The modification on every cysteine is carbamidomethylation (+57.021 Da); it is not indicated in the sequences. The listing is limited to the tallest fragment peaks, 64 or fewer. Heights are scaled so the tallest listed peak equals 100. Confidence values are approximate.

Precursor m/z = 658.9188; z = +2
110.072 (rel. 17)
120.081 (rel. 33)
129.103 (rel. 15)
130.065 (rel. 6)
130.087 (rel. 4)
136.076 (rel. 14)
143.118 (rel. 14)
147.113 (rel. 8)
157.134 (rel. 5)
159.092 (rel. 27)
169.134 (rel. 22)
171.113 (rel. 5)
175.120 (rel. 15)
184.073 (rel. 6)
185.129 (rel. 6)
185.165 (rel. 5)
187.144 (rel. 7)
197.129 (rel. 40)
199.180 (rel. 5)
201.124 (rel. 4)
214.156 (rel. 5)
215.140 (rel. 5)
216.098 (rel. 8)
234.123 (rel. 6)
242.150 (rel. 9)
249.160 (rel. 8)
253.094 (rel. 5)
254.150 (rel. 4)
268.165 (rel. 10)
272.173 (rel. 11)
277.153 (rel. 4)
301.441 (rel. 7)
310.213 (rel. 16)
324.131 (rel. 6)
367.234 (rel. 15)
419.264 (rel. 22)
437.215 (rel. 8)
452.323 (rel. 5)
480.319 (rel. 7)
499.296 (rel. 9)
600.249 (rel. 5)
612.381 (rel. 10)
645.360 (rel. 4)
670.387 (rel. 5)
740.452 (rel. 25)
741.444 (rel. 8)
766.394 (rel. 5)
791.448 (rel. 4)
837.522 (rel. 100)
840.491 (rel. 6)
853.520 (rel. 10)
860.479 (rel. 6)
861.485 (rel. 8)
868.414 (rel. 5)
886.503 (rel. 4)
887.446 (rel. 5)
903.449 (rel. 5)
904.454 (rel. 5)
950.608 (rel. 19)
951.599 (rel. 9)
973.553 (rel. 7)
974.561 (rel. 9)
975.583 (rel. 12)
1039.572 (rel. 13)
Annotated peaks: y1 (175.120); y7 (837.522); y7^2 (419.264); y8 (950.608); b2 (171.113); b3 (268.165); b4 (367.234); b5 (480.319); a2 (143.118); a5 (452.323); int LPV (310.213)
Top hit: GLPVLPPELLLR
Reliability: confident
PTMs: none
Elemental formula: C63H109N15O15
Monoisotopic mass: 1315.8228 Da
Precursor error: +0.2 ppm
Explained intensity: 32%
Bond coverage: 5 of 11
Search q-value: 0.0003
Species: Danio rerio
Measured neutral mass: 1315.823 Da
Order not shown by the fragments: G1-L2, P6-L11

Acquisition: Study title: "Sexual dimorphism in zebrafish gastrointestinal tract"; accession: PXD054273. Sample species: Danio rerio. Sample conditions: material: gastrointestinal tract. The proteins were cleaved with trypsin. The instrument was Q Exactive HF, and the fragmentation method was HCD.